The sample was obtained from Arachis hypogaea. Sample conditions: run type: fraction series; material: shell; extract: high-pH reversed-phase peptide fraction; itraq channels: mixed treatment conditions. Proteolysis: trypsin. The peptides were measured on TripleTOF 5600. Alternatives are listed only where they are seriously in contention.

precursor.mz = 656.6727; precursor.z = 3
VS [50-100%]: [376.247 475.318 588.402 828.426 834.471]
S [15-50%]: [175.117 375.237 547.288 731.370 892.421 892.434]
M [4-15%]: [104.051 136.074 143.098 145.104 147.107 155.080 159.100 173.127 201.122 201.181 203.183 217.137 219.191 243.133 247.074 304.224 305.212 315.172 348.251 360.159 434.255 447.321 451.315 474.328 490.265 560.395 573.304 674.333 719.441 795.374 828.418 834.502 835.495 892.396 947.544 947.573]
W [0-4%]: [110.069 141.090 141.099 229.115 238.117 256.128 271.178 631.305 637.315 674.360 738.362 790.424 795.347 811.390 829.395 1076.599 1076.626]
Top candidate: (itraq8)-AVLMDLEPGTM(ox)DSIR
Assignment confidence: possible, 50%
Close rivals: (itraq8)-AVLMDLEPGTM(ox)DSLR, possible, 50%
Marked peaks (first sequence):
y(1) 175.12
y(3) 375.24
y(4) 490.27
y(7) 795.37
y(8) 892.42
b(1) 376.25
b(2) 475.32
b(3) 588.40
b(4) 719.44
b(5) 834.47
b(6) 947.54
b(7) 1076.60
y(2)-NH3 271.18
y(7)-CH4SO 731.37
y(8)-CH4SO 828.42
a(1) 348.25
a(2) 447.32
int. PG 155.08
int. SI-CO 173.13
int. SI 201.12
int. PGT-H2O 238.12
int. LE 243.13
int. MD 247.07
int. PGT 256.13
int. LMD 360.16
Imm-M 104.05
cleaved tag 305.21